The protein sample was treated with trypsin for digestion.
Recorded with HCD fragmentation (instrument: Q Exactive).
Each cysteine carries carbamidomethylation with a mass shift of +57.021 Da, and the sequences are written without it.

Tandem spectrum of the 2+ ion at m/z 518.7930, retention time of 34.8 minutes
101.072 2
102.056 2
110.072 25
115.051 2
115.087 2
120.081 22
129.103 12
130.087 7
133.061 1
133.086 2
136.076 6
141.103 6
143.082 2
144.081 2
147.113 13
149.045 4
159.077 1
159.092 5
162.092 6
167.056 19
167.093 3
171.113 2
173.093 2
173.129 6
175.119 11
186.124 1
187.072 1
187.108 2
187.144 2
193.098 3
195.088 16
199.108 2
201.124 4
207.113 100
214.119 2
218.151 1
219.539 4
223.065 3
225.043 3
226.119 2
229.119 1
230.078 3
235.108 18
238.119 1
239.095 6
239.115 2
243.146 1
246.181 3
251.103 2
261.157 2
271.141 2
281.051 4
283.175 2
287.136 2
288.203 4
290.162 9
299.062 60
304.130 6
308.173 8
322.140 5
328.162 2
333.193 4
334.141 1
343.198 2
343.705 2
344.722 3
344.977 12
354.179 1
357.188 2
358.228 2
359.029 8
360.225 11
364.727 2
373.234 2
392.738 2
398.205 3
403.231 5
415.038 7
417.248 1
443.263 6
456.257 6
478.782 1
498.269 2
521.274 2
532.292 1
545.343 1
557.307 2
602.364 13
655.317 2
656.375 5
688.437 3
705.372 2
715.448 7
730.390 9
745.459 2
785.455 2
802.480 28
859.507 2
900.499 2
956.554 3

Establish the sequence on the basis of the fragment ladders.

The precursor's neutral mass is 1035.571 Da, given m/z 518.7930 and charge 2+.

y series, C-terminal residue first, counted from water plus a proton (19.018):
y1 147.113: +128.095 = K
y2 246.181: +99.068 = V
y3 360.225: +114.044 = N
y? 602.364: +242.139 = perhaps E + L/I, or K + N (order unknown)
y? 715.448: +113.084 = L/I
y? 802.480: +87.032 = S
From: last y ion; to: whole peptide (MH+); difference: 234.10 = perhaps A + Y, or F + S, or H + P (order unknown)

b ladder from the N-terminus, baseline proton = 1.007:
b2 235.108: +234.101 = perhaps A + Y, or F + S, or H + P (order unknown)
b3 322.140: +87.032 = S

So far the sequence reads {234.101}SL{242.139}NVK, with masses in place of the unread parts. I and L are not distinguished.

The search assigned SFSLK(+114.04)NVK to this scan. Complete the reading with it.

234.101 = SF (calculated 234.100)
242.139 = K(+114.04) (calculated 242.138)
Total: 1035.571 Da calculated, 1035.571 Da from the precursor.

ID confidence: very strong
Peaks accounted for:
- 120.081: imm F
- 129.103: y1-H2O
- 130.087: y1-NH3
- 147.113: y1
- 207.113: a2
- 235.108: b2
- 246.181: y2
- 304.130: b3-H2O
- 322.140: b3
- 343.198: y3-NH3
- 358.228: y5 2+
- 360.225: y3
- 392.738: y6-H2O 2+
- 443.263: int. SLK(+114.04)
- 456.257: int. K(+114.04)NV
- 557.307: int. SLK(+114.04)N
- 602.364: y4
- 715.448: y5
- 785.455: y6-NH3
- 802.480: y6
Further peaks fit a co-eluting peptide: HGIPTAQWK, charge 2, m/z 519.28; its peaks: b2 195.088, b3 308.173, y2 333.193, y4 532.292, b7 705.372, y6 730.390, y8 900.499